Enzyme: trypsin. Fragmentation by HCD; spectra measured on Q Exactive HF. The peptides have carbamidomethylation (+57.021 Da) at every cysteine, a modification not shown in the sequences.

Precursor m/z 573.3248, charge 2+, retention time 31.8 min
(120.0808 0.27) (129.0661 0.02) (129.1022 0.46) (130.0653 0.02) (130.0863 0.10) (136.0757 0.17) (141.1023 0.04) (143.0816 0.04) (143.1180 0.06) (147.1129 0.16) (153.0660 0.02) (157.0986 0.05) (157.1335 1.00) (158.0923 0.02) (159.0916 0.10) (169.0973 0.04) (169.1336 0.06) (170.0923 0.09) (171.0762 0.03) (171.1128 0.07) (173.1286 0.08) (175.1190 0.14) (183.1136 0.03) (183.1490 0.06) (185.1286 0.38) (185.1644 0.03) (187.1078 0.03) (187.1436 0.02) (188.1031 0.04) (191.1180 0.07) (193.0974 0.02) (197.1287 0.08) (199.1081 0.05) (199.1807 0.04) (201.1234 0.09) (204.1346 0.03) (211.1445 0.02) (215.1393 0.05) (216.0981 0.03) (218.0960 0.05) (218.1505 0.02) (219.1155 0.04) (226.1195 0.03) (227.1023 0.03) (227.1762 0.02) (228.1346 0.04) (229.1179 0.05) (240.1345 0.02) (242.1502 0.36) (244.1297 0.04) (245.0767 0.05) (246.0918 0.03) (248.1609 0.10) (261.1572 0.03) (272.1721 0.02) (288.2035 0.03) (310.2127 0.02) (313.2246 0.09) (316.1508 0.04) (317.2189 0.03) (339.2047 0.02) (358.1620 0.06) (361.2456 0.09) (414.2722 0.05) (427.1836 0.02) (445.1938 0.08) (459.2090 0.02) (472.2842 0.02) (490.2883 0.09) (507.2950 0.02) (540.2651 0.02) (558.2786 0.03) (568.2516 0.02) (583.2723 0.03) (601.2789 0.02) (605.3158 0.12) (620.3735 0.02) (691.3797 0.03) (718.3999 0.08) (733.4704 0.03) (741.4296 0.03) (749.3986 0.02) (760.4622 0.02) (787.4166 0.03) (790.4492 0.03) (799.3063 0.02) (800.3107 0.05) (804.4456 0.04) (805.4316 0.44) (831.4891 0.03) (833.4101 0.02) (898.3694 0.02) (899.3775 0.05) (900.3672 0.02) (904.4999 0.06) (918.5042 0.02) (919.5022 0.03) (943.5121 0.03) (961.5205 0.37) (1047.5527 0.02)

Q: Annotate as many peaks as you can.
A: y1-H2O+ (129.1022), y1-NH3+ (130.0863), internal-LG-CO (143.1180), y1+ (147.1129), internal-GV (157.0986), a2+ (157.1335), internal-VS-H2O (169.0973), internal-LG (171.1128), internal-SI-CO (173.1286), internal-SI-H2O (183.1136), b2+ (185.1286), internal-VS (187.1078), internal-LT-CO (187.1436), internal-LT-H2O (197.1287), internal-SI (201.1234), internal-LT (215.1393), internal-GVS-H2O (226.1195), internal-ID (229.1179), b3+ (242.1502), internal-GVS (244.1297), internal-DE (245.0767), y2+ (248.1609), internal-SID (316.1508), internal-IDE (358.1620), y3+ (361.2456), internal-SIDE (445.1938), internal-DELT (459.2090), y4+ (490.2883), y5+ (605.3158), y6+ (718.3999), y7-H2O+ (787.4166), y7+ (805.4316), y8+ (904.4999), y9-H2O+ (943.5121), y9+ (961.5205)

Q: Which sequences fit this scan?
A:
1) ALGVSIDELTK (firm, 99%)

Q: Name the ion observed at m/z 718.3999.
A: It is y6+ at m/z 718.3999: the last 6 residues (IDELTK), charge 1+.

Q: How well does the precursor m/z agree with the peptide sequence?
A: Theoretical m/z = 573.3243, thus error = +1.0 ppm.

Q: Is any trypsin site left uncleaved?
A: The peptide contains none.

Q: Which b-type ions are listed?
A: b2 and b3.